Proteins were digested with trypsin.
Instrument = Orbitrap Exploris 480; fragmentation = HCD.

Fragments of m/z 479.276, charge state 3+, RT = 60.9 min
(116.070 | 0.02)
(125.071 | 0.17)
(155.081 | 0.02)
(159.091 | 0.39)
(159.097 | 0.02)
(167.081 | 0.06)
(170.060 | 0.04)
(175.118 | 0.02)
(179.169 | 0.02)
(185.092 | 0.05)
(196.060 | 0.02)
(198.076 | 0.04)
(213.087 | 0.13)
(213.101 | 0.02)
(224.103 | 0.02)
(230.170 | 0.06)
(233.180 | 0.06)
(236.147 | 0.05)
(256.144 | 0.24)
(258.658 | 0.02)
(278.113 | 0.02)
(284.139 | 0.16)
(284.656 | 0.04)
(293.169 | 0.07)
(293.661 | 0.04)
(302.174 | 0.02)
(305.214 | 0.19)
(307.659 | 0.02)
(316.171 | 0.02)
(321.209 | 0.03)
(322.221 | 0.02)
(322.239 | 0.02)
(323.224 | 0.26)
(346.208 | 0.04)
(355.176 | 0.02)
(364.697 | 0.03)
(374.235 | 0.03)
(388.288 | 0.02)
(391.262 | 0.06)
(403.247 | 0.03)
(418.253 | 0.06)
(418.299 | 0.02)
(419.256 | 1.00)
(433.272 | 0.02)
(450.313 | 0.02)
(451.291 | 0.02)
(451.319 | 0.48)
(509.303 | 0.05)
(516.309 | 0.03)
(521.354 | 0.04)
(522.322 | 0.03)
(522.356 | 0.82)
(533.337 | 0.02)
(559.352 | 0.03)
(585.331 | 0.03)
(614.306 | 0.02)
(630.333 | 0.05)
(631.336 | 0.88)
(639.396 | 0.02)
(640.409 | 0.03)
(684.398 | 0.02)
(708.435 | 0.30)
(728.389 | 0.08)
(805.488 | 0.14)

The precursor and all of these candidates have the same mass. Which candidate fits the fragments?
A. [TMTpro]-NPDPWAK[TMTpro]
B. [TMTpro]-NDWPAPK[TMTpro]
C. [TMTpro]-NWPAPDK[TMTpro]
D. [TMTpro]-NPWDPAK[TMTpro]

Best fit: A
Matching the b and y ions to the spectrum gives 9 for A, 2 for B, 2 for C and 4 for D.

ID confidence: 0.99
Fragment matches: {"imm(W)": 159.09, "PD-CO internal": 185.09, "PD internal": 213.09, "PW-CO internal": 256.14, "PW internal": 284.14, "tag ion": 305.21, "y3-NH3++": 346.21, "PWA internal": 355.18, "a1": 391.26, "y4++": 403.25, "b1": 419.26, "y1": 451.32, "b2": 516.31, "y2": 522.36, "b3-NH3": 614.31, "b3": 631.34, "y3": 708.44, "b4": 728.39, "y4": 805.49}